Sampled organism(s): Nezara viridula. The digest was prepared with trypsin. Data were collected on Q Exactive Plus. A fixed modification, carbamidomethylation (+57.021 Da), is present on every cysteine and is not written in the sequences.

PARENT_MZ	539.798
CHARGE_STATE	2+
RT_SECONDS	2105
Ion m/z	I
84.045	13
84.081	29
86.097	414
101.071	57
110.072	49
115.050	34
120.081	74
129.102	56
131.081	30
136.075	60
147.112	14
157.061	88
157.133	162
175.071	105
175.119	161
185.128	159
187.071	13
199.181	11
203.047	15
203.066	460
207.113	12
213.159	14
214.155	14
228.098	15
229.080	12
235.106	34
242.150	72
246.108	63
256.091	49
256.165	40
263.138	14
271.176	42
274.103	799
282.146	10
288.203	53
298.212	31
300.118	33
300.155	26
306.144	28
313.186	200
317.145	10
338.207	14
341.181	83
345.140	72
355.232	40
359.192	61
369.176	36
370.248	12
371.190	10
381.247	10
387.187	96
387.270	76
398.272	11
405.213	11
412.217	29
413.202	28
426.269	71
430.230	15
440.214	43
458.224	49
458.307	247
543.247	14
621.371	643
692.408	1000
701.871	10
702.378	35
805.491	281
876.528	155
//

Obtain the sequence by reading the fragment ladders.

From precursor m/z 539.798 and charge 2+, the neutral mass comes to 1077.581 Da.

y series, reading in from the C-terminus, initial value water plus a proton (19.018):
y1 175.119: +156.101 = R
y2 288.203: +113.084 = L/I
y3 387.270: +99.067 = V
y4 458.307: +71.037 = A
y5 621.371: +163.064 = Y
y6 692.408: +71.037 = A
y7 805.491: +113.083 = L/I
y8 876.528: +71.037 = A
Between the last y ion and the whole peptide (MH+): 202.06 = a mass that would fit A + M, or D + S

Reading from the N-terminal end, the b series starts at a proton (1.007):
b2 203.066: +202.059 = a mass that would fit A + M, or D + S
b3 274.103: +71.037 = A
b4 387.187: +113.084 = L/I
b5 458.224: +71.037 = A

Sequence with mass gaps: [202.059 Da]ALAYAVLR. I and L are not distinguished.

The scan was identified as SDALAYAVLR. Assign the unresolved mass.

Gap 202.059 -> SD (202.059)
Whole peptide: calculated 1077.582 Da, measured 1077.581.

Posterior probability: 99%
Matched peaks: y6 692.408, b3 274.103, y5 621.371, b2 203.066, imm. L/I 86.097, y7 805.491, y4 458.307, internal AL-28 157.133, y1 175.119, internal AL 185.128, y8 876.528, a2 175.071, b4 387.187, y3 387.270, a3 246.108, a4 359.192, imm. Y 136.075, y2 288.203, b3-18 256.091, b5 458.224, b5-18 440.214, y2-17 271.176, internal ALA 256.165, b4-18 369.176, internal AY 235.106, internal AYA 306.144, internal DAL 300.155, a5 430.230, internal VL 213.159, internal DA 187.071, y3-17 370.248, internal AY-28 207.113, internal AYAV 405.213, internal DALA 371.190